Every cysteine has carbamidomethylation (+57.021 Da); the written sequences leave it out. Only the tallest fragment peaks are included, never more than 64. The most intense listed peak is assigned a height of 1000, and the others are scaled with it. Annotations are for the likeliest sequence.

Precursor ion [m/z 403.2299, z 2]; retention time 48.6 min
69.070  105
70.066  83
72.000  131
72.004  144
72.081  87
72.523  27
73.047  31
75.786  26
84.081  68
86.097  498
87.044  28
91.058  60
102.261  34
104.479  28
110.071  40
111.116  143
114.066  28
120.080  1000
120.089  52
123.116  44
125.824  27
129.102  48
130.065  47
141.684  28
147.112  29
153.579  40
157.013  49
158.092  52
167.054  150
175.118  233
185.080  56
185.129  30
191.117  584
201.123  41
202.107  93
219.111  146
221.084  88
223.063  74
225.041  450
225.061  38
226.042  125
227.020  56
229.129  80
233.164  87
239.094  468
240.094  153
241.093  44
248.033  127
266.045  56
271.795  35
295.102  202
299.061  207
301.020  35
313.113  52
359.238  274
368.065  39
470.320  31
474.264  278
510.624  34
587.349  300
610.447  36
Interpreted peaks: y1 +R (175.118); y3 +IA (359.238); y4 +D (474.264); y5 +L (587.349); b2 +AF (219.111); y1-NH3 (158.092); y2-NH3 (229.129); a2 (191.117); internal-IA (185.129); imm. L/I (86.097); imm. F (120.080)
Peptide call: AFLDIAR
Estimated probability: 0.95
Mods: none; Calculated mass: 804.4494 Da; Matched intensity: 45%; Bonds covered: 4 of 6; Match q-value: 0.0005; Organism: Nitrospira moscoviensis

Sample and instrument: The sample was obtained from Nitrospira moscoviensis. The protease used was trypsin. The data come from Q Exactive.